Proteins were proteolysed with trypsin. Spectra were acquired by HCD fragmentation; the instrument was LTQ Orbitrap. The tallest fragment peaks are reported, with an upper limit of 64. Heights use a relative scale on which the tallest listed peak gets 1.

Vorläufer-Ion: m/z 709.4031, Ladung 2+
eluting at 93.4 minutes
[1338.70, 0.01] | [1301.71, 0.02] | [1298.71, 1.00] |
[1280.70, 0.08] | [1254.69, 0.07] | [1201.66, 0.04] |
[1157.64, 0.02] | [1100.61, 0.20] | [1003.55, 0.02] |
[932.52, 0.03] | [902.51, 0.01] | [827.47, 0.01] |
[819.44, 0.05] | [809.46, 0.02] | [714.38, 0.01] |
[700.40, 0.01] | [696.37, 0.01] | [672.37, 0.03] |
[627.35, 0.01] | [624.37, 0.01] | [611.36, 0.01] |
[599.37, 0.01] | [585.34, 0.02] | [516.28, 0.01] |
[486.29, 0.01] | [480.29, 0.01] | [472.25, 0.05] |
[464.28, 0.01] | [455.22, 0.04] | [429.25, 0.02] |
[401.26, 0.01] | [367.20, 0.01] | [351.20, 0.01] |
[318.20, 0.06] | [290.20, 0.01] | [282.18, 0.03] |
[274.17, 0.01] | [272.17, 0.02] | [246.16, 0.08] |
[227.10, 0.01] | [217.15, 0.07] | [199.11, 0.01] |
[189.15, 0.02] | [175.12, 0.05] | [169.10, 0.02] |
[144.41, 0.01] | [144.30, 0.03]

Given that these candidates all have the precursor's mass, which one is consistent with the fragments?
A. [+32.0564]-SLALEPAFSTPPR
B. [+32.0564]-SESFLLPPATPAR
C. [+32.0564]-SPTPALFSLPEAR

Select C ([+32.0564]-SPTPALFSLPEAR).

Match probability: 0.90
Peak labels:
- y12, 1298.71
- y10, 1100.61
- y2, 246.16
- y12-H2O, 1280.70
- b2, 217.15
- b3, 318.20
- y4, 472.25
- y7, 819.44
- y1, 175.12
- y11, 1201.66
- y4-NH3, 455.22
- internal PAL, 282.18
- y8, 932.52
- y6, 672.37
- y9, 1003.55
- a2, 189.15
- internal PALF, 429.25
- y5, 585.34
- internal PA, 169.10
- internal PTPA, 367.20
- b5, 486.29
- internal PTPALF, 627.35
- b6, 599.37
- precursor-H2O²⁺, 700.40
- internal PE, 227.10
- a3, 290.20
- internal PALFS, 516.28
- internal PT, 199.11